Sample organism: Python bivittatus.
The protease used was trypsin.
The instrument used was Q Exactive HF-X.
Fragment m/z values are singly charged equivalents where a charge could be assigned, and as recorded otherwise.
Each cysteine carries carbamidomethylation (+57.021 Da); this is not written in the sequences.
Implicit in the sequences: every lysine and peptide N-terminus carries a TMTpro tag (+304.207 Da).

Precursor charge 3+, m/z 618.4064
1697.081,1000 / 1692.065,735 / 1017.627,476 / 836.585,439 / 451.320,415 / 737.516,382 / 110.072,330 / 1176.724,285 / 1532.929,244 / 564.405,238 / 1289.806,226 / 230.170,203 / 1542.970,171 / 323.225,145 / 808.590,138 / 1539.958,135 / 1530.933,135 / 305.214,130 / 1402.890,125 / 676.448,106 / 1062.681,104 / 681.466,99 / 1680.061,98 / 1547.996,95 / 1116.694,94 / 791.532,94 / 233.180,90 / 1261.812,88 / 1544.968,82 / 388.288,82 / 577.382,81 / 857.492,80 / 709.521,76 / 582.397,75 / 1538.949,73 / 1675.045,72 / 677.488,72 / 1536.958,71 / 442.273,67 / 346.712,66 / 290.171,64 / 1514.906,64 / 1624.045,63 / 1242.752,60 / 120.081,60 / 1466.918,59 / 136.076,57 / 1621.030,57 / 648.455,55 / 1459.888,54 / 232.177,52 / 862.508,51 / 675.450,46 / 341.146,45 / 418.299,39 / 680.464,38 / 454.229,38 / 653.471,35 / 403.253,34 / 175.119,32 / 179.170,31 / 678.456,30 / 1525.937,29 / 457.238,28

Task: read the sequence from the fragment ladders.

The neutral mass calculated from the precursor m/z 618.4064 and charge 3+ is 1852.197 Da.

y ladder, starting at 19.018 for water plus a proton, read from the C-terminus:
y1 451.320: +432.302 = K(+304.21)
y2 564.405: +113.085 = L/I
y3 677.488: +113.083 = L/I
y4 791.532: +114.044 = N
y6 1017.627: +226.095 = a gap that could be E + P
y7 1116.694: +99.067 = V
Going from the last y ion to the whole peptide (MH+): 736.51 = K(+304.21) with the terminal +304.21

b ions read from the N-terminal end; the starting point is a proton (1.007):
b1 737.516: +736.509 = K(+304.21) with the terminal +304.21
b2 836.585: +99.069 = V
b4 1062.681: +226.096 = a gap that could be E + P
b5 1176.724: +114.043 = N
b6 1289.806: +113.082 = L/I
b7 1402.890: +113.084 = L/I
Taking water and the last b ion from MH+ leaves 432.30 = K(+304.21)

These singly charged ions give only part of the sequence: KV{226.096}NLLK. Leu and Ile weigh the same, so both are written L.

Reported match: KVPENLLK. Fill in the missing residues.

226.096 = PE (calculated 226.095)
Its calculated mass is 1852.197 Da, and the precursor gives 1852.197.

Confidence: 0.99
Peak assignments: cleaved tag 305.214; int(PEN) 341.146; y1 451.320; int(PENL) 454.229; y2 564.405; y3 677.488; a1 709.521; b1 737.516; y4 791.532; a2 808.590; b2 836.585; y6 1017.627; b4 1062.681; y7 1116.694; b5 1176.724; a6 1261.812; b6 1289.806; b7 1402.890